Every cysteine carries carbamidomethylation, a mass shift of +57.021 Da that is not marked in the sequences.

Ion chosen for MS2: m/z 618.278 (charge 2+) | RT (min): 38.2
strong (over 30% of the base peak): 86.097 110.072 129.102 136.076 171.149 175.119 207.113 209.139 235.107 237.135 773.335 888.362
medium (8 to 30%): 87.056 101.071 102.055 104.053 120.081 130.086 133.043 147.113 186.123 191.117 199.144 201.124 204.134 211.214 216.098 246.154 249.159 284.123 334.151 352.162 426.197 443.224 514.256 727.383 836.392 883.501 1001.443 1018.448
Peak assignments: 175.12 -> y1 +R; 246.15 -> y2 +A; 514.26 -> y4 +MH; 773.34 -> y7 +GSD; 888.36 -> y8 +D; 1001.44 -> y9 +L; 235.11 -> b2 +AY; 207.11 -> a2; 86.10 -> immonium L/I; 104.05 -> immonium M; 110.07 -> immonium H; 136.08 -> immonium Y
Best match: AYLDGSDMHAR (high, 99%)
Mods: none | Elemental formula: C51H78N16O18S | Calculated mass: 1234.5401 Da | Cleavages seen: 6 of 10 | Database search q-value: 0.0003 | Neutral mass: 1234.541 Da | Order taken from the database: A1-Y2, G5-D7, M8-H9

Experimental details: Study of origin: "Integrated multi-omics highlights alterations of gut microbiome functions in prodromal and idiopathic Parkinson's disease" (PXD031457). Recorded for this sample: organism: human gut metagenome; material: feces. For digestion, trypsin was used. Measured on Q Exactive HF.